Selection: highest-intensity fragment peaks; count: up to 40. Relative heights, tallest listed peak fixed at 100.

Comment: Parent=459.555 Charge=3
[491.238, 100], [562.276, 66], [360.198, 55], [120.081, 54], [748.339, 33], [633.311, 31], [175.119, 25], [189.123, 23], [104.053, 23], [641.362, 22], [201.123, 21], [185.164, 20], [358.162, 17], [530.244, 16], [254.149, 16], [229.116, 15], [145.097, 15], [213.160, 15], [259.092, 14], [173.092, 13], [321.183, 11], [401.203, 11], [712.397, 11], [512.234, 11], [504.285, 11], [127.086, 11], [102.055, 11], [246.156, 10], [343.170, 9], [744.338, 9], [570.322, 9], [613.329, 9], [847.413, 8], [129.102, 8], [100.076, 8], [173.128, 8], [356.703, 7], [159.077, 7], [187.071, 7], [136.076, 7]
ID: ATVEEVDAAMNAR (99%)
PTMs: none | Calculated mass: 1375.6402 Da | Backbone bonds with an ion: 10 of 12 | Residues the ladder does not order: A1-T2, V3-E4
Fragment matches: 175.12 [y(1)]; 246.16 [y(2)]; 360.20 [y(3)]; 491.24 [y(4)]; 562.28 [y(5)]; 633.31 [y(6)]; 748.34 [y(7)]; 847.41 [y(8)]; 173.09 [b(2)]; 401.20 [b(4)]; 530.24 [b(5)]; 744.34 [b(7)]; 343.17 [y(3)-NH3]; 254.15 [b(3)-H2O]; 512.23 [b(5)-H2O]; 145.10 [a(2)]; 159.08 [int DA-CO]; 173.13 [int TV-CO]; 187.07 [int DA]; 201.12 [int TV]; 229.12 [int VE]; 259.09 [int EE]; 358.16 [int VEE]; 102.06 [imm. E]; 104.05 [imm. M]

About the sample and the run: The sample was prepared from Homo sapiens. Sample conditions: fraction: 07. The data were collected using HCD fragmentation.